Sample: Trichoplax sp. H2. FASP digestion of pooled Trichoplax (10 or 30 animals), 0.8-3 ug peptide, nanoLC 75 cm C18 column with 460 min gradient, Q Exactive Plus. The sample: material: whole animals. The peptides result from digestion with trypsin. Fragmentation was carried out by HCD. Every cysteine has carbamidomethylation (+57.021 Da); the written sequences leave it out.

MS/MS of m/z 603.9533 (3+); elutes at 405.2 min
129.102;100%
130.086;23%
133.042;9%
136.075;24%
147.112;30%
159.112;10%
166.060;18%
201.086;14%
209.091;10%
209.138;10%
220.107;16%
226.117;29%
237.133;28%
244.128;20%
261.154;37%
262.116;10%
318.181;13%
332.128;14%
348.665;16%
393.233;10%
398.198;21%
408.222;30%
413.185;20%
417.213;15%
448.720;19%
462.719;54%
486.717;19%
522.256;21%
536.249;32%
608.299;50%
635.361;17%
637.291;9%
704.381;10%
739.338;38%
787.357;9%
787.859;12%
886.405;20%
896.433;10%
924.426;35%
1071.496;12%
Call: VHRLECEFMAEFNK, 99%
Mods: only the fixed ones | Elemental formula: C79H120N22O23S2 | Mass error: +2.4 ppm | Matched intensity: 75% | Protein match: Nucleosome assembly protein 1-like 4 (TRIADDRAFT_32481, B3SAQ7) | Location: 36-49
Matched peaks:
129.102;100% [y_1-18]
130.086;23% [y_1-17]
133.042;9% [C(cam) immonium]
136.075;24% [?]
147.112;30% [y_1]
159.112;10% [?]
166.060;18% [?]
201.086;14% [AE internal]
209.091;10% [?]
209.138;10% [a_2]
220.107;16% [?]
226.117;29% [?]
237.133;28% [b_2]
244.128;20% [y_2-17]
261.154;37% [y_2]
262.116;10% [FN internal]
318.181;13% [b_5^2]
332.128;14% [MAE internal]
348.665;16% [?]
393.233;10% [b_3]
398.198;21% [b_6^2]
408.222;30% [y_3]
413.185;20% [?]
417.213;15% [?]
448.720;19% [?]
462.719;54% [b_7^2]
486.717;19% [?]
522.256;21% [?]
536.249;32% [b_8^2]
608.299;50% [y_5]
635.361;17% [b_5]
637.291;9% [b_10^2]
704.381;10% [?]
739.338;38% [y_6]
787.357;9% [y_12^2]
787.859;12% [y_12^2+i]
886.405;20% [y_7]
896.433;10% [a_7]
924.426;35% [b_7]
1071.496;12% [b_8]